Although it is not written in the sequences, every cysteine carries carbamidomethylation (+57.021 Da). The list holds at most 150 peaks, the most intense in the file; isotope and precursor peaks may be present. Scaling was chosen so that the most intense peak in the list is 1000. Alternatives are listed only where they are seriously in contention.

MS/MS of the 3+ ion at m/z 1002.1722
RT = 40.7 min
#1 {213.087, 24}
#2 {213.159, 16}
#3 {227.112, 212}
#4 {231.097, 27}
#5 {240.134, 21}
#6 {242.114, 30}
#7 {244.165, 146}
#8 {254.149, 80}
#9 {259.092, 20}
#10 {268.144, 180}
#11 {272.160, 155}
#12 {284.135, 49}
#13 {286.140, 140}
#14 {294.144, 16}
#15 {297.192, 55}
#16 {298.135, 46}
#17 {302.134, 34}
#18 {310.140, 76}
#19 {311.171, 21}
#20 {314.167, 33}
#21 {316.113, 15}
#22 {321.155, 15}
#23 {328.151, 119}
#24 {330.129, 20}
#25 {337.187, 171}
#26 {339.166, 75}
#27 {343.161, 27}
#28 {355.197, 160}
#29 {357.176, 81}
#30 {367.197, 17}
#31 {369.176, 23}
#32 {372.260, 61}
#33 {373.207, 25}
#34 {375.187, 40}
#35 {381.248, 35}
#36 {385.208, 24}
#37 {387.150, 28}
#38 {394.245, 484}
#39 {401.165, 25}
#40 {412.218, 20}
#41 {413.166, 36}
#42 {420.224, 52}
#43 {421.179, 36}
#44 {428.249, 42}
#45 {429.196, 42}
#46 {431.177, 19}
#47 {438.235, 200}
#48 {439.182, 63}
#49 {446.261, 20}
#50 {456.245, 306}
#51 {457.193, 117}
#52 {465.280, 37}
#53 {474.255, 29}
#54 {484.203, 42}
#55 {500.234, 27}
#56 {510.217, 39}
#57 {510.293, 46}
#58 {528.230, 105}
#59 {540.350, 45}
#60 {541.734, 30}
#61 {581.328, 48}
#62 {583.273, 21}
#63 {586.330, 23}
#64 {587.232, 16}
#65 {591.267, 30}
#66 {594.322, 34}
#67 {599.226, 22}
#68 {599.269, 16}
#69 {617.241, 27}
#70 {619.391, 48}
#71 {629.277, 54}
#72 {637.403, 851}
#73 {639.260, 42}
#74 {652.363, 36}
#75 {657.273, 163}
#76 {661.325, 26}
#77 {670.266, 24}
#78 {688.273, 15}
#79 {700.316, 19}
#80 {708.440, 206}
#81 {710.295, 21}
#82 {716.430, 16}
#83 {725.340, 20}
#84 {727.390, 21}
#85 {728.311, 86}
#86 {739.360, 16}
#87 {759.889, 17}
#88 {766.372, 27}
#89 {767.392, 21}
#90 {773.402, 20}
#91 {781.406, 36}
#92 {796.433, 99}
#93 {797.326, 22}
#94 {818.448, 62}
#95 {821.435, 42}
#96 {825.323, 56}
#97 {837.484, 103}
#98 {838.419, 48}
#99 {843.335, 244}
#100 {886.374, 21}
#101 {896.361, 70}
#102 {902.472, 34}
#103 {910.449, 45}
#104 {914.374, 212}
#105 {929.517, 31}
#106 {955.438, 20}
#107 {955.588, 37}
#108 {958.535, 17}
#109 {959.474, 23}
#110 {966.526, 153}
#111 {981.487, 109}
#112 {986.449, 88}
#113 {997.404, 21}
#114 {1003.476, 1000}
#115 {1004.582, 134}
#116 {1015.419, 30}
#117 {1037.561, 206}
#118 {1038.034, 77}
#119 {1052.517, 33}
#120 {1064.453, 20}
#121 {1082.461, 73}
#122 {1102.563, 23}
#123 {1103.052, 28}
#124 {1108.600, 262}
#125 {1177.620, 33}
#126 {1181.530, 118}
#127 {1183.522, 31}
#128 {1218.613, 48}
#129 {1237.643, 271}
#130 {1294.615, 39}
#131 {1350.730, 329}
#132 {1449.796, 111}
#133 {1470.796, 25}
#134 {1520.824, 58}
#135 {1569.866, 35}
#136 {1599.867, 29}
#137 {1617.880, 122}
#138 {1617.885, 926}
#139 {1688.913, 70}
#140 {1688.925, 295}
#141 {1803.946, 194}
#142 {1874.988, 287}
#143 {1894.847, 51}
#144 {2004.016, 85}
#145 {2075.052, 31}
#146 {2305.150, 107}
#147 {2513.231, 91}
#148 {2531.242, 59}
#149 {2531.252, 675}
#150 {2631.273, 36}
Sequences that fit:
- AVTTTPETEAEADAPAVLEAAEEAPPAKPK 0.99
PTMs: none | Molecular formula: C130H210N32O49 | Mass error: +0.8 ppm | Share of listed intensity explained: 59%
Interpreted peaks:
213.09: internal-ET-18
213.16: internal-VL
231.10: internal-ET
240.13: internal-APA
244.17: y2
254.15: b3-18
259.09: internal-EE
272.16: b3
297.19: internal-PAK
302.13: internal-TEA
310.14: internal-TPE-18
316.11: internal-EAD
328.15: internal-TPE
330.13: internal-EAE
337.19: internal-APPA
355.20: b4-18
372.26: y3
373.21: b4
381.25: internal-PAVL
385.21: internal-LEAA
387.15: internal-AEAD
394.25: internal-PPAK
401.17: internal-EAEA
429.20: internal-TTPE
431.18: internal-ETEA
446.26: a5
456.25: b5-18
457.19: internal-PETE
474.26: b5
510.29: internal-PAVLE
528.23: internal-PETEA
540.35: y5
581.33: internal-PAVLEA
637.40: y6
657.27: internal-PETEAE
708.44: y7
837.48: y8
902.47: y18^2
966.53: y9
1037.56: y10
1038.03: y21^2
1102.56: y22^2
1108.60: y11
1237.64: y12
1350.73: y13
1449.80: y14
1520.82: y15
1599.87: y16-18
1617.89: y16
1688.93: y17
1803.95: y18
1874.99: y19
2004.02: y20
2075.05: y21
2305.15: y23
2513.23: y25-18
2531.25: y25

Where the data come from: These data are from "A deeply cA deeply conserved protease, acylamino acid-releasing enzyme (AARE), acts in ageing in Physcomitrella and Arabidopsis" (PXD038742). The sample: organism: Physcomitrella patens. The protein sample was treated with trypsin for digestion. Instrument | Q Exactive.